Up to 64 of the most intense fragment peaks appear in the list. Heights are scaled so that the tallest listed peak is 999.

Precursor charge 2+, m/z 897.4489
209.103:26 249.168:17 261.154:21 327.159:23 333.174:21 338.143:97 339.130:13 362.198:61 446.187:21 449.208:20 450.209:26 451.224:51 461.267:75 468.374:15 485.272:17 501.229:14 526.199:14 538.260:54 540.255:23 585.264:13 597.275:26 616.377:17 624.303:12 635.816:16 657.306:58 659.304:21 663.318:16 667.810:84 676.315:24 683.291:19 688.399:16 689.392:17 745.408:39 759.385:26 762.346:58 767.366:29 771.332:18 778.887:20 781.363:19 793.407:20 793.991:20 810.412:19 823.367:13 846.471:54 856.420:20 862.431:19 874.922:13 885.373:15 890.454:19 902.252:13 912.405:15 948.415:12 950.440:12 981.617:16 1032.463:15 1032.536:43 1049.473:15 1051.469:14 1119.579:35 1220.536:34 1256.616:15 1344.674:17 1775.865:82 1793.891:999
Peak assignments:
ion	m/z
y2+	261.154
y3+	362.198
y4+	461.267
y6+	688.399
y7+	745.408
y8+	846.471
y9+	1032.536
y10+	1119.579
y11+	1256.616
y14++	793.407
b2+	209.103
b3+	338.143
b4+	451.224
b5+	538.260
b7+	762.346
b8+	948.415
b9+	1049.473
b11+	1220.536
b14++	767.366
y12-H2O++	663.318
b6-H2O+	657.306
Call: AHEISHSWTGNLVTNK
Assignment confidence: high
Elemental formula: C78H120N24O25
Theoretical neutral mass: 1792.8856 Da
Mass error: -1.3 ppm
Backbone bonds with an ion: 13 of 15
Source protein: Leukotriene A-4 hydrolase (Lta4h, P24527)
Species: Mus musculus
Neutral mass: 1792.883 Da
Peptide ends: one end was not made by the enzyme
Residues whose order the peaks leave open: A1-H2, N15-K16

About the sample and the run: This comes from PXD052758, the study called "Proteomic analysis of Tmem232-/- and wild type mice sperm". The sample was prepared from Mus musculus. Experimental condition: material: sperm from caudal epididymis; time: 8 weeks old; multiplexed genotypes: Tmem232 knockout and wild type. Proteins were subjected to digestion with trypsin. Data acquired on timsTOF Pro. Note that fragments of known charge are reported as if singly charged.